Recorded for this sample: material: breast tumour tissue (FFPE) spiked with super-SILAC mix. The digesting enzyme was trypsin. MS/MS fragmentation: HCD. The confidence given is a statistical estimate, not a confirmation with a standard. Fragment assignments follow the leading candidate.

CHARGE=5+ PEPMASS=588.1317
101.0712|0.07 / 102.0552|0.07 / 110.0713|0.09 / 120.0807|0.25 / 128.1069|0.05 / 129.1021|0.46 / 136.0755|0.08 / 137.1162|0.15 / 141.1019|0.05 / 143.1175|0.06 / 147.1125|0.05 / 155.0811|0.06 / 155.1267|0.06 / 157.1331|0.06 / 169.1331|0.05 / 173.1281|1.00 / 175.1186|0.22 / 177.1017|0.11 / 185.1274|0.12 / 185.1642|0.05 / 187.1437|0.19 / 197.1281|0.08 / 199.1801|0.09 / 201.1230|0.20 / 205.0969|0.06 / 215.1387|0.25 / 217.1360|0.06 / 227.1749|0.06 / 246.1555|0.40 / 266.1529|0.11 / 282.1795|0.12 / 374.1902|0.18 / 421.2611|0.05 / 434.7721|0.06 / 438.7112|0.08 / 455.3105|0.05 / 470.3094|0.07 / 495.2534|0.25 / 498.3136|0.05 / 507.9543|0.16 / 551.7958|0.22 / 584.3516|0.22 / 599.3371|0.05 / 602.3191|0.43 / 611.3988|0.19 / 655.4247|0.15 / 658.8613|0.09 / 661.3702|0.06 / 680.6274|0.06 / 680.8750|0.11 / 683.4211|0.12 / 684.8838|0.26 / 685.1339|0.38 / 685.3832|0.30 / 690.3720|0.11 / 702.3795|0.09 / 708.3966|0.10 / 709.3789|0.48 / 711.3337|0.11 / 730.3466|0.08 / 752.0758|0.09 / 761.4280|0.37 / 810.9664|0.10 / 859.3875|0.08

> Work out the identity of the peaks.
mz,ion
102.0552,imm. E
155.0811,GP internal
169.1331,PV-CO internal
173.1281,a2
175.1186,y1
187.1437,LT-CO internal
197.1281,PV internal
199.1801,II-CO internal
201.1230,b2
215.1387,LT internal
227.1749,II internal
246.1555,y2
266.1529,y4^2
374.1902,y6^2
434.7721,b8^2
438.7112,y7^2
470.3094,b4
495.2534,y8^2
498.3136,RNVK internal
507.9543,b14^3
551.7958,y9^2
584.3516,b5
602.3191,y10^2
655.4247,a6
658.8613,y11^2
683.4211,b6
690.3720,y18^3
708.3966,y12^2
709.3789,y19^3
730.3466,y6-NH3
752.0758,y20^3
761.4280,b14^2
810.9664,b15^2
859.3875,y7-NH3

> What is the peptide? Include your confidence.
- SIIRNVKGPVREGDVLTLLESEREAR, probability 99%

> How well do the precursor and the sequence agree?
The computed m/z is 588.1313; the error is therefore +0.6 ppm.

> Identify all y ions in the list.
y1, y2, y4, y6, y7, y8, y9, y10, y11, y12, y18, y19 and y20.